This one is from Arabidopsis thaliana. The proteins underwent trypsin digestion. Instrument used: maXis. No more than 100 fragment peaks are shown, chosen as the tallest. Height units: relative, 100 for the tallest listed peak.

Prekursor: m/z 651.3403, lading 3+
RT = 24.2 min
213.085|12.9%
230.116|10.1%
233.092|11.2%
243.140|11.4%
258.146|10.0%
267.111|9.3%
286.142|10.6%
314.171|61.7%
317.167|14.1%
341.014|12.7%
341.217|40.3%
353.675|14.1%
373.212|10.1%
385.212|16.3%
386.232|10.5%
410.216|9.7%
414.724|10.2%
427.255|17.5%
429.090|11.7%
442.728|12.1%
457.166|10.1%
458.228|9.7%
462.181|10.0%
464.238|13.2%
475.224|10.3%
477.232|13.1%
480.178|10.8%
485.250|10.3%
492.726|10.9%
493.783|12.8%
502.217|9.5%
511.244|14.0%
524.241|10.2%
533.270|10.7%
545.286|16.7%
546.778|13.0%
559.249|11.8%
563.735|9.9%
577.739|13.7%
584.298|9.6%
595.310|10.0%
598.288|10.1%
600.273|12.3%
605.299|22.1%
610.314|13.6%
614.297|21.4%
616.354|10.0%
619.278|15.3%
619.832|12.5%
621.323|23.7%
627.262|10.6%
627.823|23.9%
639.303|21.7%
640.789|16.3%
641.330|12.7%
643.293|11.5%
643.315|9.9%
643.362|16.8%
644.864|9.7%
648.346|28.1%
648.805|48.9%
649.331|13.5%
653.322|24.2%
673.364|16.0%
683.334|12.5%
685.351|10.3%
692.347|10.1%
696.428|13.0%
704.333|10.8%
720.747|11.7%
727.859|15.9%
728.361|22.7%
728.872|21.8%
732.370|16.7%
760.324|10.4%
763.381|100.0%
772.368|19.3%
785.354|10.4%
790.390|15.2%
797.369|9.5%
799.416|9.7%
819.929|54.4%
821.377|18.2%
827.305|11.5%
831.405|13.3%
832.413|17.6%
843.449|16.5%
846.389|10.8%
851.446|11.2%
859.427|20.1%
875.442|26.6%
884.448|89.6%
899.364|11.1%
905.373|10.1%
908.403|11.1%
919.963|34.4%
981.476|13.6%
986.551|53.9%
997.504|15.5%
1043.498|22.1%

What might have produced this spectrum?
- LAELAAEKEHNEAIQASK, 99%

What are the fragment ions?
997.504 y9, 627.823 y11++, 692.347 y12++, 727.859 y13++, 763.381 y14++, 819.929 y15++, 884.448 y16++, 919.963 y17++, 314.171 b3, 427.255 b4, 546.778 b10++, 683.334 y12-H2O++, 875.442 y16-H2O++, 728.361 y13++ 13C